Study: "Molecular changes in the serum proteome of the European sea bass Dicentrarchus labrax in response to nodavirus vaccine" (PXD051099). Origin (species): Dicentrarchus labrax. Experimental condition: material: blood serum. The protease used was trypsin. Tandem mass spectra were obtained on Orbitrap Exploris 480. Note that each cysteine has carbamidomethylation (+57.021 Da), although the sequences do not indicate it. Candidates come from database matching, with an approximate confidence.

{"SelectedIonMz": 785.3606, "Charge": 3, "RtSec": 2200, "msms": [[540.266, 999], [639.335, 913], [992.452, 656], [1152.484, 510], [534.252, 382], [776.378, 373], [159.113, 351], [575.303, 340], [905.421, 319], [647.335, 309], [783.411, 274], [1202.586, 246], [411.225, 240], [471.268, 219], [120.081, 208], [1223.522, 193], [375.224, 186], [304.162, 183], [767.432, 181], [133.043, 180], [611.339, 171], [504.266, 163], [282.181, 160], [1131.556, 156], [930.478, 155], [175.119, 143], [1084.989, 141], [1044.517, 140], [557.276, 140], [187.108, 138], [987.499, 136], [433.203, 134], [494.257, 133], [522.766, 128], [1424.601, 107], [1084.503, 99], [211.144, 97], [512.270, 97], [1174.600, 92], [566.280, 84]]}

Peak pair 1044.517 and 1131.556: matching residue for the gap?
Taking the difference yields 87.039, in agreement with serine (S), residue mass 87.032.

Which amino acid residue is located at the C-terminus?
R (arginine).

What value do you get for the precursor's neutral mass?
2353.060 Da, the result of (m/z minus 1.00728) times 3.

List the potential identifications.
  SVQRPSQFGGSACSEELTEER 99%

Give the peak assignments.
175.119 is y1 | 304.162 is y2 | 433.203 is y3 | 534.252 is y4 | 647.335 is y5 | 776.378 is y6 | 905.421 is y7 | 992.452 is y8 | 1152.484 is y9 | 1223.522 is y10 | 1424.601 is y13 | 187.108 is b2 | 471.268 is b4 | 783.411 is b7 | 930.478 is b8 | 987.499 is b9 | 494.257 is b9^2+ | 1044.517 is b10 | 522.766 is b10^2+ | 1131.556 is b11 | 566.280 is b11^2+ | 1202.586 is b12 | 557.276 is b11-H2O^2+ | 159.113 is a2 | 1174.600 is a12 | 120.081 is imm(F) | 133.043 is imm(C(cam))